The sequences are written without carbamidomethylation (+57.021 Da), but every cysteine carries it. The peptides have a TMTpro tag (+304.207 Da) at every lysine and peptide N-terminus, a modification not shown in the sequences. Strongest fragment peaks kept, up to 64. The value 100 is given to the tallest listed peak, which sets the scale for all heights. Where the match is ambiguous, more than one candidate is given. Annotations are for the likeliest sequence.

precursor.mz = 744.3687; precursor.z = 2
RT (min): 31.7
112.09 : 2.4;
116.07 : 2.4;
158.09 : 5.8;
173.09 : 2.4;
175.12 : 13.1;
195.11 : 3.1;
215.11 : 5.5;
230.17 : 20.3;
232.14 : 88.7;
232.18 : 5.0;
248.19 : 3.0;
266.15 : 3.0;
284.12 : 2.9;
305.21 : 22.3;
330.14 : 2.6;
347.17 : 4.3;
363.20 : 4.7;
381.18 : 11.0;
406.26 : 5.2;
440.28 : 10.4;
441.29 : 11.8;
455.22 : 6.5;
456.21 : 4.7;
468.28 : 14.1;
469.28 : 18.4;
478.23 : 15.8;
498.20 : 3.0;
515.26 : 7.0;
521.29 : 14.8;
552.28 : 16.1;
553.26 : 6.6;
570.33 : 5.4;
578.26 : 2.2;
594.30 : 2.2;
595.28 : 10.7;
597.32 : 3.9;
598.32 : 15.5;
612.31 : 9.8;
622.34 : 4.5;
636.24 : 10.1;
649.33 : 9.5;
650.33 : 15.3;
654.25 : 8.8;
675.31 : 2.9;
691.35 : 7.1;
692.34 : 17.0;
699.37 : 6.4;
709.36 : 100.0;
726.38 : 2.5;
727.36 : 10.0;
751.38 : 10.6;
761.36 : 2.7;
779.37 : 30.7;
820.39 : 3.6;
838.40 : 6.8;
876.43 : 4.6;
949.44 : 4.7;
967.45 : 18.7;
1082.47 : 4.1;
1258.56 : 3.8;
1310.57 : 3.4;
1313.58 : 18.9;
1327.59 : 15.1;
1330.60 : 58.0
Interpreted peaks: 175.12: y1 +R | 232.14: y2 +G | 347.17: y3 +D | 515.26: y5 +PA | 612.31: y6 +P | 709.36: y7 +P | 838.40: y8 +E | 967.45: y9 +E | 1082.47: y10 +D | 406.26: b1 +T | 521.29: b2 +D | 650.33: b3 +E | 779.37: b4 +E | 876.43: b5 +P | 158.09: y1-NH3 | 215.11: y2-NH3 | 330.14: y3-NH3 | 594.30: y6-H2O | 595.28: y6-NH3 | 691.35: y7-H2O | 692.34: y7-NH3 | 820.39: y8-H2O | 949.44: y9-H2O | 761.36: b4-H2O | 622.34: a3 | 751.38: a4 | 195.11: internal PP | 266.15: internal PPA | 284.12: internal PAD | 363.20: internal PPPA | 381.18: internal PPAD | 478.23: internal PPPAD | 112.09: R-NH3 immonium | 305.21: intact tag
Possible peptides:
1) TDEEPPPADGR (prob. 0.99)
PTMs: only the fixed ones; Share of listed intensity explained: 61%; Species: Mus musculus; Neutral mass: 1486.723 Da

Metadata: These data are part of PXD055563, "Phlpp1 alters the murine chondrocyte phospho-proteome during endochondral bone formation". The origin of the sample is Mus musculus. Recorded for this sample: material: chondrocytes; extract: total protein (unenriched); fraction: 12. Digestion of the proteins employed trypsin. For these measurements the instrument was Orbitrap Fusion Lumos.